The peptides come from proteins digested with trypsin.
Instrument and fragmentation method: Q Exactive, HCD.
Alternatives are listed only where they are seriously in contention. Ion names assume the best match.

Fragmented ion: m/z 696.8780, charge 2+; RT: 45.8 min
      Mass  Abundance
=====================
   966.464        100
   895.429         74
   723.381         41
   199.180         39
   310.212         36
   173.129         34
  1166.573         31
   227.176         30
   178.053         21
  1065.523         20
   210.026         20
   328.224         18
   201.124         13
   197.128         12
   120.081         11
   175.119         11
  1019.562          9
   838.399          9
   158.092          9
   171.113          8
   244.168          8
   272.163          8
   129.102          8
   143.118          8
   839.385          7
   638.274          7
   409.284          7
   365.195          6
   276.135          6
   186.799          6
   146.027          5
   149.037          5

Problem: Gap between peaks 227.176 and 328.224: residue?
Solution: They sit 101.048 apart, and that matches threonine (T) (residue mass 101.048).

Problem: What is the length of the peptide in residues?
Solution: 13 residues.

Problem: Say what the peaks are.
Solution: 175.119: y(1) +R, 723.381: y(6), 838.399: y(7) +D, 895.429: y(8) +G, 966.464: y(9) +A, 1065.523: y(10) +V, 1166.573: y(11) +T, 227.176: b(2) +LL, 328.224: b(3) +T, 158.092: y(1)-NH3, 310.212: b(3)-H2O, 409.284: b(4)-H2O, 199.180: a(2), 143.118: VA-CO internal, 171.113: VA internal, 173.129: TV-CO internal, 201.124: TV internal

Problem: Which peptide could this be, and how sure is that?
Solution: LLTVAGDGSYQLR
Conf.: 0.99

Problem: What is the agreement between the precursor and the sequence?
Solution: That is an error of +0.4 ppm, since the calculated m/z is 696.8777.

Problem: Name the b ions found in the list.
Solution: b2 and b3.

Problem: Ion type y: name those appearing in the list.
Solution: y1, y6, y7, y8, y9, y10 and y11.

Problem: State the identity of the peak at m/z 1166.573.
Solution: Peak at m/z 1166.573, assigned y(11): the last 11 residues (TVAGDGSYQLR), charge 1+.